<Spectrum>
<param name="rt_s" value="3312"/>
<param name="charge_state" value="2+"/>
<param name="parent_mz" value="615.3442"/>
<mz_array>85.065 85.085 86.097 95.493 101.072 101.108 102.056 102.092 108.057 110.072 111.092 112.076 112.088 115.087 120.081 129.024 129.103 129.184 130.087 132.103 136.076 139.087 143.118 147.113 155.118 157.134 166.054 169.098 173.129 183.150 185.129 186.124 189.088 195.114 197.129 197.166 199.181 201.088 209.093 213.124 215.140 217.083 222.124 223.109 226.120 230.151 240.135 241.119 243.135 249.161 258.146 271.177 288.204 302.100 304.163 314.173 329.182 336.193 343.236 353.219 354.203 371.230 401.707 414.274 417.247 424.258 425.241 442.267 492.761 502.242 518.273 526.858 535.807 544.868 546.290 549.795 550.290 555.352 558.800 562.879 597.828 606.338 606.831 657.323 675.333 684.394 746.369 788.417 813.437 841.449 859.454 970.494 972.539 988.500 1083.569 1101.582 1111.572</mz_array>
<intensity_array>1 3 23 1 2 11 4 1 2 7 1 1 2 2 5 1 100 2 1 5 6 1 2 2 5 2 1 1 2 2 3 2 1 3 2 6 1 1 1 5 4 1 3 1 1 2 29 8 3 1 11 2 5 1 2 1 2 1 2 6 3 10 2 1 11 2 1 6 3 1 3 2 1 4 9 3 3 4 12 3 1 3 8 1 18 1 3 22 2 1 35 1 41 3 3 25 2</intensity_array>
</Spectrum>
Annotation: y1 +L = 132.103; y2 +R = 288.204; y3 +E = 417.247; y4 +E = 546.290; y5 +E = 675.333; y6 +L = 788.417; y7 +A = 859.454; y8 +L = 972.539; y9 +E = 1101.582; b2 +KE = 258.146; b3 +L = 371.230; b4 +A = 442.267; b5 +L = 555.352; b6 +E = 684.394; b7 +E = 813.437; b9^2 +ER = 549.795; y2-NH3 = 271.177; y5-H2O = 657.323; y7-H2O = 841.449; y9-H2O = 1083.569; b2-H2O = 240.135; b2-NH3 = 241.119; b3-H2O = 353.219; b3-NH3 = 354.203; b4-H2O = 424.258; b4-NH3 = 425.241; a1 = 101.108; a2 = 230.151; a3 = 343.236; a4 = 414.274; precursor-H2O^2 = 606.338; precursor-NH3^2 = 606.831; internal-LA-CO = 157.134; internal-LA = 185.129; internal-EL-CO = 215.140; internal-EL = 243.135; internal-ELA = 314.173; imm L/I = 86.097; imm E = 102.056; imm R-NH3 = 112.088
Candidate: KELALEEERL (99%)
PTMs: none; Formula: C53H92N14O19; Calculated mass: 1228.6663 Da; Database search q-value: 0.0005; From protein: Beclin-1 (BECN1, Q14457); Position in protein: 185-194; Measured neutral mass: 1228.674 Da; Order taken from the database: none

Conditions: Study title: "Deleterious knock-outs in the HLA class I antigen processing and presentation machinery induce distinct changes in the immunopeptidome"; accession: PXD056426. Material from Homo sapiens was analysed. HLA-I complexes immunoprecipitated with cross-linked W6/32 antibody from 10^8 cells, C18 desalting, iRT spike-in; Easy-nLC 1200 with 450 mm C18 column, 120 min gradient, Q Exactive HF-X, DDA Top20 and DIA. Conditions of this sample: strain: HAP1; material: cultured cells; extract: HLA class I immunopeptides (W6/32 immunoprecipitation). Note that the peptides were measured with no protease digestion. The fragmentation method was HCD.